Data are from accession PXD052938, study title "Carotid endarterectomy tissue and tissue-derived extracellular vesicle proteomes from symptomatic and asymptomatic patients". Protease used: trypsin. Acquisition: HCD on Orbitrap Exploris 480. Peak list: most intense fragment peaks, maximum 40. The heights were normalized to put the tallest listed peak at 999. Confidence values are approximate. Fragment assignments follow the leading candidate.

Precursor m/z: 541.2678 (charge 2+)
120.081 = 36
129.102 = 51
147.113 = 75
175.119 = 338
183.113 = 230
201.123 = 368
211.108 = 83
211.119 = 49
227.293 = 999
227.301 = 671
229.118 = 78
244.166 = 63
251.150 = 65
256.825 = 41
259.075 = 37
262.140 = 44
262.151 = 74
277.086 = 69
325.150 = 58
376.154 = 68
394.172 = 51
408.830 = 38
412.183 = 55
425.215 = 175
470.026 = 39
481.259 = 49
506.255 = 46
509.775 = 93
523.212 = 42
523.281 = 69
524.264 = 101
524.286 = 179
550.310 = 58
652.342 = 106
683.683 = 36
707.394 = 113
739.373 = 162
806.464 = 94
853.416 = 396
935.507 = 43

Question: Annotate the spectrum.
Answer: y1+ at 175.119, y2+ at 262.151, y3+ at 425.215, y4+ at 524.286, y5+ at 652.342, y6+ at 739.373, y7+ at 853.416, b2+ at 229.118, b2-H2O+ at 211.108, b3-H2O+ at 325.150, b4-H2O+ at 412.183, a2+ at 201.123

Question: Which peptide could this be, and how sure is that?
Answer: EVNSQVYSR (almost certain)

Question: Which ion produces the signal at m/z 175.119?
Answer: m/z 175.119 is identified as y1+, representing the last residue (R), charge 1+.

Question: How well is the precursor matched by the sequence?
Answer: m/z (calc) = 541.2673; error = +1.0 ppm.

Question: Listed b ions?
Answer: b2.

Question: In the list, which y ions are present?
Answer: y1, y2, y3, y4, y5, y6 and y7.